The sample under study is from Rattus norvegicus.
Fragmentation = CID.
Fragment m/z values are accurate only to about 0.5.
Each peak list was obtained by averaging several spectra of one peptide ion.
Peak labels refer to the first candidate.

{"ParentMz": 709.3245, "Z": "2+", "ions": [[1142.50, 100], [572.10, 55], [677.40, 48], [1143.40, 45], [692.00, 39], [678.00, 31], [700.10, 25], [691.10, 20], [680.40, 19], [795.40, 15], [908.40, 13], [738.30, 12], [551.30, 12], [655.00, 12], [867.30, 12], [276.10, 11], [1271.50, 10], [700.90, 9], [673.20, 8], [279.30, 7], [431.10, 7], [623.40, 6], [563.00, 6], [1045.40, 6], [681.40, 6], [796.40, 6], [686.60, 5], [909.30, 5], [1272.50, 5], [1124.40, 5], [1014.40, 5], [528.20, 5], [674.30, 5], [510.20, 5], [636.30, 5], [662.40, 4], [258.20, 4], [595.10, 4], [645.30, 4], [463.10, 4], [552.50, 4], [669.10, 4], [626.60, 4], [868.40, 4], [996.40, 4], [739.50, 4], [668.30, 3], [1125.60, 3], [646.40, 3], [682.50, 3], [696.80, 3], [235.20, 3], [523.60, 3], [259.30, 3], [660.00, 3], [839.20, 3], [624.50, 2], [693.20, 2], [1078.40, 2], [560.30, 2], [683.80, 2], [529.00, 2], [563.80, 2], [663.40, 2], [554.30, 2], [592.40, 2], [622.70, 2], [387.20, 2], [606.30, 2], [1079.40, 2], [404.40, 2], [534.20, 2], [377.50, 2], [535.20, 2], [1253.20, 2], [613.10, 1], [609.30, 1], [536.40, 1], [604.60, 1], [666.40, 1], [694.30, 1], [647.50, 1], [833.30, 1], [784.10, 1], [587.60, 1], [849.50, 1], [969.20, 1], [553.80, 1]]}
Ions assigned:
276.10  b2 or y2
510.20  b4
551.30  y4
572.10  y9²⁺ or b9²⁺
623.40  b5
624.50  b5 13C
680.40  y5
681.40  y5 13C
700.10  p-H2O²⁺
738.30  b6
795.40  y6
796.40  y6 13C
867.30  b7
868.40  b7 13C
908.40  y7
909.30  y7 13C
996.40  b8-H2O
1014.40  b8
1045.40  y8
1142.50  y9
1143.40  y9 13C
1271.50  b10
1272.50  b10 13C
Best match: M[Oxidation]QPHLDEFQEK (prob. 0.99)
Taxon: Rattus norvegicus | Residues whose order the peaks leave open: M1-Q2, Q9-E10